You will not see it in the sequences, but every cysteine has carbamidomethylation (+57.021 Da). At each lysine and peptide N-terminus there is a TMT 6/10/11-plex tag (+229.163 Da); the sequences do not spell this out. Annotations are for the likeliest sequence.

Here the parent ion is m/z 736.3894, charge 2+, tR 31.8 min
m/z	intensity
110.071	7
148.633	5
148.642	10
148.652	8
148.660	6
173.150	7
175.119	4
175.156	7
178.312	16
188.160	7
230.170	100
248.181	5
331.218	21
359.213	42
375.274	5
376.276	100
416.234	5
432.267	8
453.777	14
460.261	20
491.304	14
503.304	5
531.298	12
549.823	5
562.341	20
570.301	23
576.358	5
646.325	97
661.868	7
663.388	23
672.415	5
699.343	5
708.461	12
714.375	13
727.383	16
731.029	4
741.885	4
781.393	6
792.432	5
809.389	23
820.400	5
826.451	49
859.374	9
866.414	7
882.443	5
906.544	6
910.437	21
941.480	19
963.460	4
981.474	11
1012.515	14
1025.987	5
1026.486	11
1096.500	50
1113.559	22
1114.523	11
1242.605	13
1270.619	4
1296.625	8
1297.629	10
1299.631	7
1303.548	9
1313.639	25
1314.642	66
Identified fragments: y1 +K = 376.28; y2 +D = 491.30; y3 +A = 562.34; y4 +T = 663.39; y5 +Y = 826.45; y6 +D = 941.48; y7 +A = 1012.52; y8 +T = 1113.56; b1 +E = 359.21; b2 +T = 460.26; b3 +A = 531.30; b4 +D = 646.33; b5 +Y = 809.39; b6 +T = 910.44; b7 +A = 981.47; b8 +D = 1096.50; b7-H2O = 963.46; a1 = 331.22; a2 = 432.27; a3 = 503.30; a5 = 781.39; a6 = 882.44; parent-H2O++ = 727.38; tag ion = 230.17
Peptide: ETADYTADK (prob. 0.99)
Formula: C58[13C]8H104N12[15N]2O23
Monoisotopic mass: 1470.7608 Da
Precursor mass error: +2.4 ppm
Share of listed intensity explained: 64%
Bond coverage: 8 of 8
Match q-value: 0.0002
Order taken from the database: none
Probable second peptide in the scan: FKGDGYSHCEPSGPGR (3+), giving y1 = 175.12; y6 = 570.30; y7 = 699.34; y8 = 859.37; b4 = 906.54; y12 = 1303.55

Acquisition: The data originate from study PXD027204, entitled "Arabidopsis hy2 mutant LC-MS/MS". This one is from Arabidopsis thaliana. Sample details: strain: Col-4; material: seedlings; genotype: wild type; medium: half-strength Murashige and Skoog, 1% sucrose, agar; fraction: 5. The peptides result from digestion with trypsin. For these measurements the instrument was Orbitrap Fusion Lumos and fragmentation was done by HCD.